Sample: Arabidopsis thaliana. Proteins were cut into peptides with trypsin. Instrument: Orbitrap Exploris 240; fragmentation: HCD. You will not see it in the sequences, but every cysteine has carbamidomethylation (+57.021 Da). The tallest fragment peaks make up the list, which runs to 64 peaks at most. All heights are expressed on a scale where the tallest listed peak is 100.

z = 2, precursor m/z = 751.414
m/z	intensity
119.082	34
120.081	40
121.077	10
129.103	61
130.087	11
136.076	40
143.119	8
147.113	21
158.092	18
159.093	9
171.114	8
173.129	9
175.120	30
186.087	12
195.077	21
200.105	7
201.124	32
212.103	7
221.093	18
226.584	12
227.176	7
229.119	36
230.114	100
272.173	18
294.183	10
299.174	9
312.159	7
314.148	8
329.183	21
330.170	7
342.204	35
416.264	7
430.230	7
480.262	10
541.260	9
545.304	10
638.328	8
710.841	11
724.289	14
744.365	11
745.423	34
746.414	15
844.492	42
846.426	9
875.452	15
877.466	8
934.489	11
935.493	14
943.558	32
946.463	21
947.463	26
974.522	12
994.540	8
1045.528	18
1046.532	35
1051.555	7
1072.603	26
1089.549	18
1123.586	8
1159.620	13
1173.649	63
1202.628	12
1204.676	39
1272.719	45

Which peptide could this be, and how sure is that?
TQVTEVVSLEIQR
Certainty: high

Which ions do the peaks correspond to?
* 158.092 = y1-NH3
* 175.120 = y1
* 212.103 = b2-H2O
* 230.114 = b2
* 312.159 = b3-NH3
* 329.183 = b3
* 416.264 = y3
* 430.230 = b4
* 541.260 = b5-H2O
* 545.304 = y4
* 745.423 = y6
* 844.492 = y7
* 943.558 = y8
* 1072.603 = y9
* 1173.649 = y10
* 1272.719 = y11
Probable second peptide in the scan: DLLIVTTGSQAEPR/2 at m/z 750.42, with b2 229.119, y2 272.173, b3 342.204, y7 744.365, y9 946.463, y10 1045.528